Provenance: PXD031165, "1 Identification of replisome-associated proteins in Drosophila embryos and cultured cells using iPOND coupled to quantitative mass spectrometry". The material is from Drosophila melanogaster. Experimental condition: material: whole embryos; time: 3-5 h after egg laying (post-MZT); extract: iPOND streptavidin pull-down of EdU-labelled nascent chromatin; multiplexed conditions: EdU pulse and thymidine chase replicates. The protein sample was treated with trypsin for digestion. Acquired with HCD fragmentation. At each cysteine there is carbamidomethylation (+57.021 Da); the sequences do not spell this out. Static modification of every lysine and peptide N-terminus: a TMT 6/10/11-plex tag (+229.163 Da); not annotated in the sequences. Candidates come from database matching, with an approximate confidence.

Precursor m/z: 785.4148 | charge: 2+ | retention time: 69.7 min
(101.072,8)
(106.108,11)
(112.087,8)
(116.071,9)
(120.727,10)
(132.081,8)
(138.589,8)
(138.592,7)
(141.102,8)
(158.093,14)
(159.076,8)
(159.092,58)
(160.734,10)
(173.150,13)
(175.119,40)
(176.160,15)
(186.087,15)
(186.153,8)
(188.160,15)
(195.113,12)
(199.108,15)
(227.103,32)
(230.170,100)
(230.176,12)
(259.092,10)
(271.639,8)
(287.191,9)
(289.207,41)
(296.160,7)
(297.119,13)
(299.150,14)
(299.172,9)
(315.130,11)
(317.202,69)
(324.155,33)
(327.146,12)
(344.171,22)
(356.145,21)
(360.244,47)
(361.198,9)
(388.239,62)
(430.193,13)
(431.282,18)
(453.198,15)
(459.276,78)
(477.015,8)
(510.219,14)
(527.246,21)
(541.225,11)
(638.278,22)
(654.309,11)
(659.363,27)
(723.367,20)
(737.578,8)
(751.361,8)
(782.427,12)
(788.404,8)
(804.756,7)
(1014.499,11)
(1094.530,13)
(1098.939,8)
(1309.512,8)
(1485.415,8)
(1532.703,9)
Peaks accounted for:
| m/z | ion |
|---|---|
| 175.119 | y1 |
| 361.198 | y2 |
| 659.363 | y5 |
| 788.404 | y6 |
| 1014.499 | y8 |
| 317.202 | b1 |
| 388.239 | b2 |
| 459.276 | b3 |
| 782.427 | b6 |
| 158.093 | y1-17 |
| 344.171 | y2-17 |
| 1094.530 | y9-17 |
| 289.207 | a1 |
| 360.244 | a2 |
| 431.282 | a3 |
| 186.087 | internal GQ |
| 195.113 | internal PP |
| 199.108 | internal PE-28 |
| 227.103 | internal PE |
| 259.092 | internal EE |
| 297.119 | internal EGQ-18 |
| 299.172 | internal GQL |
| 315.130 | internal EGQ |
| 324.155 | internal PPE |
| 356.145 | internal PEE |
| 453.198 | internal PPEE |
| 510.219 | internal PPEEG |
| 541.225 | internal PEEGQ |
| 638.278 | internal PPEEGQ |
| 654.309 | internal PEEGQL |
| 101.072 | imm(Q) |
| 112.087 | imm(R-17) |
| 159.092 | imm(W) |
| 230.170 | cleaved tag |
Rank 1: SAAPPEEGQLWR (prob. 99%)
Mods: only the fixed ones
Chemical formula: C67[13C]4H109N18[15N]O21
Precursor mass error: +0.0 ppm
Matched intensity: 74%
Bonds covered: 8 of 11
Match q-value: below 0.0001
Observed mass: 1568.815 Da